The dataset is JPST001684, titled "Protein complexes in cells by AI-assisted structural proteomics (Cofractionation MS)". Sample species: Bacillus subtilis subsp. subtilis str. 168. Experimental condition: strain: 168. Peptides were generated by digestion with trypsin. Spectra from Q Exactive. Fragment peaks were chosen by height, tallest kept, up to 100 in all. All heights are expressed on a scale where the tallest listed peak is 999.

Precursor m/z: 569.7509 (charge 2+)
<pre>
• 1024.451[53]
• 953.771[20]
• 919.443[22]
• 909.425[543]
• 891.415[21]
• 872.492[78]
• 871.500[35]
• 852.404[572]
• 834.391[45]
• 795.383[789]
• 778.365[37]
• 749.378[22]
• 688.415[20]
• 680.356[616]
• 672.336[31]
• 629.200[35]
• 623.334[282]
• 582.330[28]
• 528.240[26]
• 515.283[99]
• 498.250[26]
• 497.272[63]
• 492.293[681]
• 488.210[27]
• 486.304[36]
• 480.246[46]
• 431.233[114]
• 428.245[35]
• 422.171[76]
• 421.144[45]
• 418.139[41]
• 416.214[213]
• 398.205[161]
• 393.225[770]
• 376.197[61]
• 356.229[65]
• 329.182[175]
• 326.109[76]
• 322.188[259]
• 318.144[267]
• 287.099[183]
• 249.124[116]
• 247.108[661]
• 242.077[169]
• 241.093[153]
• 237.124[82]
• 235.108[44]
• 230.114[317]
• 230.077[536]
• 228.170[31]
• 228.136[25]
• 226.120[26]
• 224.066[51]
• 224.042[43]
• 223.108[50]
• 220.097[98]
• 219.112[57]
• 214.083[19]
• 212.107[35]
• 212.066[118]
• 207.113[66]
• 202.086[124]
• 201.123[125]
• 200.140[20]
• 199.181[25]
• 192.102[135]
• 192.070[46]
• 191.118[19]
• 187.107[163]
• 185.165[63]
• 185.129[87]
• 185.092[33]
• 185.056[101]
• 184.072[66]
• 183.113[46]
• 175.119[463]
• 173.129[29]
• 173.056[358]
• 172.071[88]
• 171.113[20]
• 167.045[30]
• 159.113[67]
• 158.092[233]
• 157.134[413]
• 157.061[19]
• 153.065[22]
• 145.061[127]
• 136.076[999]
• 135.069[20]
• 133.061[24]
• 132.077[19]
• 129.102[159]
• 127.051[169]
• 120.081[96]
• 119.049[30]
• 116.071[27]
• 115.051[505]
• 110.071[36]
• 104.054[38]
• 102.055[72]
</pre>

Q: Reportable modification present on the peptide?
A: Yes. Modification list: deamidation on N6.

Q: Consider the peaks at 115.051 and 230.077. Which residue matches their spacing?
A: Delta = 115.026; match: aspartate (D) (residue mass 115.027).

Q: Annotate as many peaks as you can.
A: 104.054: imm(M), 115.051: b2, 120.081: imm(F), 145.061: internal GD-CO, 158.092: y1-NH3, 171.113: internal VA, 173.056: internal GD, 175.119: y1, 191.118: internal AF-CO, 212.066: b3-H2O, 219.112: internal AF, 230.077: b3, 287.099: b4, 322.188: y2, 326.109: b5-H2O, 376.197: y3-NH3, 393.225: y3, 492.293: y4, 623.334: y5, 629.200: b8-H2O, 680.356: y6, 795.383: y7, 852.404: y8, 909.425: y9, 1024.451: y10

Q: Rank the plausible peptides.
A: GGDGGN(deam)GMVAFR
Est. probability: 99%

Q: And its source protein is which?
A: GTPase Obg (obg, P20964), residues 12 to 23.

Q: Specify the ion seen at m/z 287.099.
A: m/z 287.099 corresponds to b4, i.e. the first 4 residues (GGDG), charge 1+.

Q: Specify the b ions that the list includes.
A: b2, b3 and b4.

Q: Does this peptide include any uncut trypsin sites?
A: It has none.